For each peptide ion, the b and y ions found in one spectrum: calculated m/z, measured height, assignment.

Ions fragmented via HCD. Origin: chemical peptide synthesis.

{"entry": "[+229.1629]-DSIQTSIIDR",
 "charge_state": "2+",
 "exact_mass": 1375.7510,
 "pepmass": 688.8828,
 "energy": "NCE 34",
 "peak_list": [[175.1190, 999, "y1"], [290.1459, 50, "y2"], [345.1971, 849, "b1"], [403.2299, 50, "y3"], [432.2292, 160, "b2"], [545.3132, 180, "b3"], [603.3461, 50, "y5"], [673.3718, 180, "b4"], [704.3937, 70, "y6"], [774.4195, 90, "b5"], [832.4523, 110, "y7"], [861.4515, 220, "b6"], [945.5364, 80, "y8"], [974.5356, 120, "b7"], [1032.5684, 539, "y9"], [1087.6196, 50, "b8"], [1202.6466, 320, "b9"]]}

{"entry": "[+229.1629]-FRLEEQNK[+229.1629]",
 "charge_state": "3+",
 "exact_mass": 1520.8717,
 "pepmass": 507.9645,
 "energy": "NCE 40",
 "peak_list": [[267.1735, 191, "b2²⁺"], [376.2757, 999, "y1"], [377.2386, 106, "b1"], [388.2368, 191, "b4²⁺"], [452.7581, 149, "b5²⁺"], [490.3187, 425, "y2"], [516.7874, 106, "b6²⁺"], [533.3397, 42, "b2"], [573.3275, 42, "y7²⁺"], [573.8089, 85, "b7²⁺"], [618.3773, 213, "y3"], [747.4199, 149, "y4"], [775.4664, 64, "b4"], [876.4624, 106, "y5"], [904.5090, 106, "b5"], [989.5465, 106, "y6"], [1032.5675, 42, "b6"], [1146.6105, 85, "b7"]]}

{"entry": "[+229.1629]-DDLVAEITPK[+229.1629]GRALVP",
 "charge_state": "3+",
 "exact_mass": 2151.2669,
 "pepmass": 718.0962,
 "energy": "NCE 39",
 "peak_list": [[116.0706, 346, "y1"], [215.1390, 115, "y2"], [345.1971, 307, "b1"], [460.2241, 999, "b2"], [533.8503, 384, "y8²⁺"], [573.3082, 692, "b3"], [584.3742, 154, "y9²⁺"], [612.3828, 77, "y6"], [640.9162, 307, "y10²⁺"], [672.3766, 730, "b4"], [705.4375, 77, "y11²⁺"], [740.9561, 154, "y12²⁺"], [743.4137, 538, "b5"], [790.4903, 115, "y13²⁺"], [799.4637, 38, "b11²⁺"], [847.0323, 192, "y14²⁺"], [872.4563, 922, "b6"], [877.5143, 77, "b12²⁺"], [969.5748, 115, "b14²⁺"], [985.5403, 154, "b7"], [1019.1091, 38, "b15²⁺"], [1066.6935, 423, "y8"], [1086.5880, 115, "b8"], [1167.7411, 154, "y9"], [1280.8252, 77, "y10"], [1409.8678, 38, "y11"], [1480.9049, 77, "y12"]]}

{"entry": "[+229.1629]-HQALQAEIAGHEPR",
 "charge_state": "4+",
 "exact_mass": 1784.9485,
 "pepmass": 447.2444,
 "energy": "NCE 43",
 "peak_list": [[175.1190, 250, "y1"], [184.1182, 130, "b1²⁺"], [201.1108, 10, "y3²⁺"], [248.1475, 779, "b2²⁺"], [269.6403, 130, "y4²⁺"], [272.1717, 999, "y2"], [283.6660, 410, "b3²⁺"], [298.1510, 100, "y5²⁺"], [333.6695, 60, "y6²⁺"], [340.2081, 100, "b4²⁺"], [367.2291, 979, "b1"], [401.2143, 110, "y3"], [404.2374, 160, "b5²⁺"], [439.7559, 50, "b6²⁺"], [490.2514, 20, "y9²⁺"], [495.2877, 390, "b2"], [504.2772, 10, "b7²⁺"], [538.2732, 70, "y4"], [566.3248, 350, "b3"], [595.2947, 310, "y5"], [666.3318, 380, "y6"], [679.4089, 150, "b4"], [779.4158, 110, "y7"], [807.4675, 30, "b5"], [908.4584, 50, "y8"], [979.4955, 50, "y9"], [1007.5472, 10, "b7"]]}

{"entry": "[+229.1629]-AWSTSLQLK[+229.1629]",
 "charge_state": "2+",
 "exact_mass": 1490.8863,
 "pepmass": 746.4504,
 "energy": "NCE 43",
 "peak_list": [[301.2073, 999, "b1"], [376.2757, 589, "y1"], [487.2866, 360, "b2"], [489.3598, 310, "y2"], [574.3187, 260, "b3"], [617.4184, 180, "y3"], [675.3663, 170, "b4"], [730.5024, 70, "y4"], [762.3984, 300, "b5"], [817.5345, 90, "y5"], [875.4824, 90, "b6"], [918.5822, 50, "y6"], [1003.5410, 110, "b7"], [1005.6142, 60, "y7"], [1116.6251, 20, "b8"], [1191.6935, 30, "y8"]]}

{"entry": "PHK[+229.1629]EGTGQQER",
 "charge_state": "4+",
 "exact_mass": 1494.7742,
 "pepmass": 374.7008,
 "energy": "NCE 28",
 "peak_list": [[175.1190, 410, "y1"], [216.6137, 30, "y3²⁺"], [235.1190, 280, "b2"], [260.1518, 30, "b5³⁺"], [296.6920, 210, "b3²⁺"], [304.1616, 589, "y2"], [309.1537, 30, "y5²⁺"], [361.2133, 230, "b4²⁺"], [389.7241, 579, "b5²⁺"], [432.2201, 999, "y3"], [440.2479, 370, "b6²⁺"], [468.7587, 769, "b7²⁺"], [532.7880, 390, "b8²⁺"], [560.2787, 40, "y4"]]}

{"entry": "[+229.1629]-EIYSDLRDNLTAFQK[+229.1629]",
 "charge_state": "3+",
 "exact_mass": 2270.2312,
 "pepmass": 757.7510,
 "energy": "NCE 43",
 "peak_list": [[359.2128, 999, "b1"], [376.2757, 420, "y1"], [472.2969, 519, "b2"], [504.3343, 200, "y2"], [553.8058, 10, "b7²⁺"], [611.3193, 30, "b8²⁺"], [635.3602, 250, "b3"], [651.4027, 160, "y3"], [661.3749, 10, "y9²⁺"], [668.3408, 30, "b9²⁺"], [717.9169, 120, "y10²⁺"], [775.4066, 30, "b11²⁺"], [810.9252, 10, "b12²⁺"], [823.4875, 100, "y5"], [837.4192, 769, "b5"], [936.5716, 20, "y6"], [948.4886, 30, "b14²⁺"], [950.5032, 90, "b6"], [1106.6044, 10, "b7"], [1165.6415, 30, "y8"], [1221.6312, 10, "b8"], [1434.8267, 10, "y10"]]}

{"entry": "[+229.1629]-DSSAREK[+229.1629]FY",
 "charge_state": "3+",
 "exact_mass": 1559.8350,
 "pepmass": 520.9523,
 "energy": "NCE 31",
 "peak_list": [[182.0812, 100, "y1"], [329.1496, 130, "y2"], [345.1971, 260, "b1"], [373.7034, 130, "b5²⁺"], [432.2292, 60, "b2"], [438.2246, 60, "b6²⁺"], [486.2792, 40, "y5²⁺"], [519.2612, 220, "b3"], [565.3138, 60, "y7²⁺"], [590.2983, 190, "b4"], [608.8298, 999, "y8²⁺"], [686.4075, 150, "y3"], [815.4501, 190, "y4"], [875.4420, 40, "b6"]]}

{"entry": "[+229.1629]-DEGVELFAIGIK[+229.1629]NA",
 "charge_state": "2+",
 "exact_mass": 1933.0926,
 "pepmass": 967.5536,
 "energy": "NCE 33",
 "peak_list": [[345.1971, 539, "b1"], [474.2397, 460, "b2"], [531.2612, 430, "b3"], [561.3558, 699, "y3"], [630.3297, 529, "b4"], [674.4398, 170, "y4"], [731.4613, 999, "y5"], [759.3722, 989, "b5"], [844.5453, 390, "y6"], [866.0083, 569, "b12²⁺"], [872.4563, 699, "b6"], [915.5825, 519, "y7"], [923.0297, 400, "b13²⁺"], [1019.5247, 609, "b7"], [1062.6509, 370, "y8"], [1090.5618, 719, "b8"], [1175.7350, 270, "y9"], [1203.6459, 400, "b9"], [1260.6674, 210, "b10"], [1304.7776, 220, "y10"], [1373.7513, 120, "b11"], [1403.8459, 30, "y11"], [1460.8674, 90, "y12"], [1589.9100, 60, "y13"]]}

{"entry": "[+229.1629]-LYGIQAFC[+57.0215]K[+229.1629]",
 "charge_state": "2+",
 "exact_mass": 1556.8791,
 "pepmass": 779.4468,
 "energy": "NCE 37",
 "peak_list": [[343.2543, 999, "b1"], [376.2757, 370, "y1"], [506.3176, 410, "b2"], [536.3064, 480, "y2"], [563.3391, 689, "b3"], [676.4232, 440, "b4"], [683.3748, 470, "y3"], [754.4119, 509, "y4"], [804.4817, 509, "b5"], [875.5188, 370, "b6"], [882.4705, 390, "y5"], [995.5546, 130, "y6"], [1022.5872, 160, "b7"], [1052.5760, 370, "y7"], [1182.6179, 60, "b8"], [1215.6394, 460, "y8"]]}

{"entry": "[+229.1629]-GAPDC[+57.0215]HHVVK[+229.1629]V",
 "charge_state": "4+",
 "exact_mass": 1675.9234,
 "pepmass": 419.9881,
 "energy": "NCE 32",
 "peak_list": [[118.0863, 230, "y1"], [287.1917, 170, "b1"], [335.4905, 90, "b7³⁺"], [358.2288, 879, "b2"], [368.5133, 30, "b8³⁺"], [405.7736, 50, "y5²⁺"], [434.2027, 210, "b6²⁺"], [474.3030, 40, "y6²⁺"], [475.3441, 999, "y2"], [502.7321, 879, "b7²⁺"], [520.6221, 140, "b10³⁺"], [552.2664, 290, "b8²⁺"], [554.3184, 110, "y7²⁺"], [570.3085, 380, "b4"], [574.4125, 380, "y3"], [611.8318, 140, "y8²⁺"], [673.4810, 150, "y4"], [730.3391, 110, "b5"], [810.5399, 70, "y5"], [867.3981, 340, "b6"]]}

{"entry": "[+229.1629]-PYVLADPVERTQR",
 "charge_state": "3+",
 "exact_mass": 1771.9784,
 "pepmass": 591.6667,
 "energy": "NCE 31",
 "peak_list": [[175.1190, 30, "y1"], [280.6668, 20, "y4²⁺"], [443.2487, 999, "y7²⁺"], [490.2863, 10, "b2"], [589.3547, 30, "b3"], [702.4388, 20, "b4"], [799.9406, 10, "b12²⁺"], [888.5028, 180, "b6"]]}